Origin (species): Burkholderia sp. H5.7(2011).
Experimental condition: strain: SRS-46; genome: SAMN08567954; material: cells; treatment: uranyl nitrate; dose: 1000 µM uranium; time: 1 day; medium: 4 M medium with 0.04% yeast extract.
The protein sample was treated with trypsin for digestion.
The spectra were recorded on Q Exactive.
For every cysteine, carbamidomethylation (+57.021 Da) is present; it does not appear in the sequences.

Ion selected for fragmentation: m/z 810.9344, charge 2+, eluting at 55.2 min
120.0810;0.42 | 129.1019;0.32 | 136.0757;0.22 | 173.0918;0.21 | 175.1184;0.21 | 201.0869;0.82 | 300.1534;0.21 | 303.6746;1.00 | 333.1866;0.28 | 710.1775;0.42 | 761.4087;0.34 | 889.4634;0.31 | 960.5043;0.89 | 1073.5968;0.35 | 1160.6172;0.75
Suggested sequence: EALFSLAQTVIDASR [0.99]
Molecular formula: C71H117N19O24
Mass error: +1.5 ppm
Matched intensity: 71%
Cleavages seen: 8 of 14
Observed mass: 1619.854 Da
Order not fixed by the main ion series: E1-A2, L3-F4, T9-D12, A13-S14
Explained peaks:
175.1184,y1
333.1866,y3
761.4087,y7
889.4634,y8
960.5043,y9
1073.5968,y10
1160.6172,y11
201.0869,b2
173.0918,a2
300.1534,int. IDA
120.0810,F immonium